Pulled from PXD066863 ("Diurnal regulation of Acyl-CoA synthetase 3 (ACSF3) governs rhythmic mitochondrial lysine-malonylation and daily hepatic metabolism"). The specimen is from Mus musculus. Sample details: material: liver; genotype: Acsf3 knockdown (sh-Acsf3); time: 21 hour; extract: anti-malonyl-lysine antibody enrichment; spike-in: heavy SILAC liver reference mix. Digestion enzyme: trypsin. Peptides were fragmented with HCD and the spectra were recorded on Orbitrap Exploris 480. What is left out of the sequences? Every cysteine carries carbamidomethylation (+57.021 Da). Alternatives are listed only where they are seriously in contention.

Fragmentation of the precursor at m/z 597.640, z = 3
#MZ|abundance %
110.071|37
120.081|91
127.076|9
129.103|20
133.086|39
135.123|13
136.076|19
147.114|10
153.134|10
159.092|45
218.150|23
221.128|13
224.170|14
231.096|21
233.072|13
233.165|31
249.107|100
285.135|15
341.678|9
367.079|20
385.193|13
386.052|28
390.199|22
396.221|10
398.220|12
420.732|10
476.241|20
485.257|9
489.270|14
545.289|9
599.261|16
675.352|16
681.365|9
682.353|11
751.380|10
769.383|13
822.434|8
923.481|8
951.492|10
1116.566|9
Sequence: FLHFHSVTFWVGN(+0.98)AK (95%)
Modifications: deamidation on N13
Chemical formula: C88H119N21O20
Backbone bonds with an ion: 12 of 14
Protein match: 4-hydroxyphenylpyruvate dioxygenase (Hpd, P49429)
Neutral mass: 1789.898 Da
Assigned peaks: y1 at 147.114, y2 at 218.150, y4 at 390.199, y5 at 489.270, y6 at 675.352, y8 at 923.481, y14^2 at 822.434, b3 at 398.220, b4 at 545.289, b5 at 682.353, b5^2 at 341.678, b6 at 769.383, b6^2 at 385.193, b8^2 at 485.257, b9 at 1116.566, y1-H2O at 129.103, b6-H2O at 751.380, b8-H2O at 951.492, b8-H2O^2 at 476.241, a2 at 233.165, internal HF at 285.135, imm. H at 110.071, imm. F at 120.081, imm. W at 159.092